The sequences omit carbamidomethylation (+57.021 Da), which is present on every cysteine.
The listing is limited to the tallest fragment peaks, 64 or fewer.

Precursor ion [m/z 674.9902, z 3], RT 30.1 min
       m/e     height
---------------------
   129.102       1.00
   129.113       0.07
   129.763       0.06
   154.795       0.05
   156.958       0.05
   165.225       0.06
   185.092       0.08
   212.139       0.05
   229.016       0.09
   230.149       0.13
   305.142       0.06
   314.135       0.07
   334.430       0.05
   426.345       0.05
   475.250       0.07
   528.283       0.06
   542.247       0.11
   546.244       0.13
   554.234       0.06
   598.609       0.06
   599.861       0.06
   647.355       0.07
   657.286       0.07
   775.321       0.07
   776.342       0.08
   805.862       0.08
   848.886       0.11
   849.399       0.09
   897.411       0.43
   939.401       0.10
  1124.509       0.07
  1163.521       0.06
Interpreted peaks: {"475.250": "y4", "776.342": "y7 +DAD", "939.401": "y8 +Y", "1124.509": "y10 +GK", "848.886": "y15^2", "897.411": "y16^2 +P", "598.609": "y16^3", "230.149": "b2 +TK", "129.102": "y1-H2O", "212.139": "b2-H2O", "314.135": "internal PSE", "542.247": "internal PSELD"}
Likeliest peptide: TKPSELDQGKYDADDNVK (0.90)
Modified residues: none
Molecular formula: C85H135N23O34
Monoisotopic mass: 2021.9542 Da
Mass error: -2.7 ppm
Share of listed intensity explained: 63%
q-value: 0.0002
Order not fixed by the main ion series: T1-K2, S4-Q8, G9-K10, D12-D14, D15-K18

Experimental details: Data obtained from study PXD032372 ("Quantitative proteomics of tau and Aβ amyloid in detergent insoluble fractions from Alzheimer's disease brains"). Organism(s): Homo sapiens. Experimental condition: material: frontal cortex; clinical group: Alzheimer's disease. Proteolysis was carried out with trypsin. MS/MS on Orbitrap Eclipse, fragmentation by HCD.